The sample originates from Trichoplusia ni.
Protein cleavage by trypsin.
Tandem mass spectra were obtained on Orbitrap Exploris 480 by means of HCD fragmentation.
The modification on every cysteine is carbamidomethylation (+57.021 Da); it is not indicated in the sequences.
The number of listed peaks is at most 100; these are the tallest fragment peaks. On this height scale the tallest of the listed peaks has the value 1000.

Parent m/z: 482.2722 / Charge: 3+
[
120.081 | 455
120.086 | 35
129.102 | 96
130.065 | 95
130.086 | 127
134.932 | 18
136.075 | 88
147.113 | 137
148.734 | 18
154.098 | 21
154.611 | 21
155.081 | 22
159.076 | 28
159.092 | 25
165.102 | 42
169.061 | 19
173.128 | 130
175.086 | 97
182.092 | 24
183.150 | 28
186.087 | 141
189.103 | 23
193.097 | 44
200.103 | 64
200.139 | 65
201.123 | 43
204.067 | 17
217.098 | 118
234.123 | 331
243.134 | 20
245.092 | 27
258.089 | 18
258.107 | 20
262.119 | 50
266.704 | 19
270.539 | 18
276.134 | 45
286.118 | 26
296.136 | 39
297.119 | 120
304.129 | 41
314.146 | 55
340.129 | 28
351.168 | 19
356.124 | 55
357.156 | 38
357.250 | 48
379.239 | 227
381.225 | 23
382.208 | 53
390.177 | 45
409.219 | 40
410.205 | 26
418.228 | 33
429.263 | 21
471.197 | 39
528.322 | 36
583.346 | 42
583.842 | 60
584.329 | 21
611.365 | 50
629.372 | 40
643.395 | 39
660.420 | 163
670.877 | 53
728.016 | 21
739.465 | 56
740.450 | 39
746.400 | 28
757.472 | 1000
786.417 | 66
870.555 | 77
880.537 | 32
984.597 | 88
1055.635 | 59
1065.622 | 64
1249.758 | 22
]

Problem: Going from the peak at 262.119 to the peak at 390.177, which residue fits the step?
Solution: Subtraction gives 128.058, which matches the residue mass of glutamine (Q) (128.059).

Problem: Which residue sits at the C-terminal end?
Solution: K, lysine.

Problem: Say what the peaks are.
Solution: 757.47 y6, 120.08 Imm-F, 234.12 a2, 379.24 y6²⁺, 660.42 y5, 186.09 internal AN, 147.11 y1, 130.09 y1-NH3, 129.10 y1-H2O, 984.60 y8, 870.56 y7, 200.10 internal QA, 583.84 y10-NH3²⁺, 1055.64 y9, 314.15 internal QAN, 611.37 internal PPRFL, 262.12 b2, 276.13 internal FQ, 390.18 b3, 740.45 y6-NH3, 643.40 y5-NH3, 528.32 y9²⁺, 245.09 b2-NH3

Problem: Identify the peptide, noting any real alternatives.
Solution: {"NFQANIPPRFLK": "99%"}

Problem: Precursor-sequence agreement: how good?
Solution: The m/z calculates to 482.2735, so the error is -2.7 ppm.

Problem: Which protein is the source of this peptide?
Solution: Protein PRRC2C-like (LOC113493000, A0A7E5VE28), residues 597 to 608.

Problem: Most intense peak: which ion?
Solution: The ion at m/z 757.472 is y6, corresponding to the last 6 residues (PPRFLK), charge 1+.

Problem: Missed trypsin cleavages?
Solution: The count is 1, after R9.